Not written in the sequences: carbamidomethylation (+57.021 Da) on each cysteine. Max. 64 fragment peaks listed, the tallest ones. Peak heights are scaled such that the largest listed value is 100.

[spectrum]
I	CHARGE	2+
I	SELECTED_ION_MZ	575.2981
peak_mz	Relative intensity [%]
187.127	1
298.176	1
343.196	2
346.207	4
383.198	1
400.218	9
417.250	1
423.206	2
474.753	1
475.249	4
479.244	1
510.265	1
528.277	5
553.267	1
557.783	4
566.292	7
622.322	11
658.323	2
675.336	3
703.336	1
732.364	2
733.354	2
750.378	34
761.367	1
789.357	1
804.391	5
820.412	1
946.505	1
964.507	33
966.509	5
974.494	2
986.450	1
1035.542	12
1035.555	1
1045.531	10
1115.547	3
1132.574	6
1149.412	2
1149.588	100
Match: NAK(+86.04)QFEQAK - strong, 90%
Formula: C50H80N14O17 | Precursor error: -0.8 ppm | Intensity explained: 83% | Cleavages seen: 6 of 8 | Protein: Gamma-soluble NSF attachment protein (Napg, Q9CWZ7) | Order not shown by the fragments: Q7-K9
Fragment ions: internal-K(+86.04)Q 343.196, y3+ 346.207, b3+ 400.218, y4+ 475.249, b4-H2O+ 510.265, b4+ 528.277, precursor-H2O++ 566.292, y5+ 622.322, b5-NH3+ 658.323, b5+ 675.336, y6-H2O+ 732.364, y6-NH3+ 733.354, y6+ 750.378, b6+ 804.391, y7-H2O+ 946.505, y7+ 964.507, b8-NH3+ 986.450, y8+ 1035.542, precursor+ 1149.588

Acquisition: The biological source of the sample is Mus musculus. The sample: material: kidney. Proteolysis: trypsin. Instrument of acquisition: timsTOF Pro. Where isotope peaks gave a fragment's charge, it was converted to its singly charged m/z.